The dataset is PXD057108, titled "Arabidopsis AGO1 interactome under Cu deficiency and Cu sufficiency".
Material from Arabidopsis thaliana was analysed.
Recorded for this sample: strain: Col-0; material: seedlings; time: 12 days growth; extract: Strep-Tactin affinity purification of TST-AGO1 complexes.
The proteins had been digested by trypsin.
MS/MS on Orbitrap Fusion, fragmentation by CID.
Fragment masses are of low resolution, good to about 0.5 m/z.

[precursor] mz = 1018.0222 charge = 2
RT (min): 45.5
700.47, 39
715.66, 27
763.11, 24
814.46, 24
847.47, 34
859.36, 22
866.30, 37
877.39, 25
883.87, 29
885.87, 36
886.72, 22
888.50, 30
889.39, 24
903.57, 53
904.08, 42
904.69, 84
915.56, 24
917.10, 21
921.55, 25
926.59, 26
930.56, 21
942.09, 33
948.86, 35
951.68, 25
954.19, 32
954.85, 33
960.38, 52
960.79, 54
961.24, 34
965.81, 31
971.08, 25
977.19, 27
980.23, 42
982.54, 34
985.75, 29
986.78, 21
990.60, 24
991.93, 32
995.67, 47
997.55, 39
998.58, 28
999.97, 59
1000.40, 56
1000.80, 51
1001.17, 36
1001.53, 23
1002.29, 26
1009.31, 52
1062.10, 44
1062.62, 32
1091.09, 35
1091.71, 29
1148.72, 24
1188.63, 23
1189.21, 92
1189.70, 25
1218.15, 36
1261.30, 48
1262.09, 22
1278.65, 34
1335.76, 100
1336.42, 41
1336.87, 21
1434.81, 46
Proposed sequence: KPVLYVGGGC(pam)LNSSDELGR
Est. probability: 0.70
Observed mass: 2034.030 Da
Fragment ions:
* 877.39 = y8
* 990.60 = y9
* 1278.65 = y12
* 1335.76 = y13
* 1434.81 = y14
* 954.19 = y18 2+
* 700.47 = b6
* 814.46 = b8
* 1009.31 = precursor-H2O 2+